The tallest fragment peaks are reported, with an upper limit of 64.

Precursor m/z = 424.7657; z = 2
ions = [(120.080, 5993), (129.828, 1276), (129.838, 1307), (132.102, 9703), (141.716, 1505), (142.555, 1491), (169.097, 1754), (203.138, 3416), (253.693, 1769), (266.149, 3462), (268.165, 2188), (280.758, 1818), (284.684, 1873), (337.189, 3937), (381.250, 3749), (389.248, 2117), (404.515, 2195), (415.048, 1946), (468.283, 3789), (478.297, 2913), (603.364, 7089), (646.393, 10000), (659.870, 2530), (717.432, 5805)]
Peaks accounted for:
y1+ +L	132.102
y2+ +A	203.138
y5+ +PPA	468.283
b2+ +AP	169.097
b3+ +V	268.165
b4+ +L	381.250
b5+ +P	478.297
b7+ +PA	646.393
b8+ +A	717.432
int PPA	266.149
int PPAA	337.189
Peptide: APVLPPAAL
Confidence in the match: good
Mods: none | Formula: C41H69N9O10 | Monoisotopic mass: 847.5167 Da | Matched intensity: 61% | Bonds covered: 6 of 8 | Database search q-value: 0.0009 | From protein: KH domain-containing RNA-binding protein QKI (QKI, Q96PU8) | Location: 233-241 | Order not shown by the fragments: A1-P2, P6-A7

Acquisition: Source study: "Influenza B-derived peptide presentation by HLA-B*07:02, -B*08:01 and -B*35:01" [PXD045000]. The sample was prepared from Homo sapiens. The study identifies influenza B virus peptides presented by HLA-B*07:02, -B*08:01 and -B*35:01, using C1R B-lymphoblastoid cells transfected with each allele, infected with influenza B or left uninfected, and profiling HLA class I immunopeptidomes. This deposit holds the uninfected C1R.B*07:02 and C1R.B*35:01 samples, each split into 9 peptide fraction pools. Sample conditions: strain: C1R.B*07:02; material: B-lymphoblastoid cells; genotype: transfected with HLA-B*07:02; treatment: uninfected; extract: HLA class I peptides immunopurified with W6/32 antibody; fraction: pool 8. Proteolytic digestion was not part of the sample preparation. Which instrument? Q Exactive.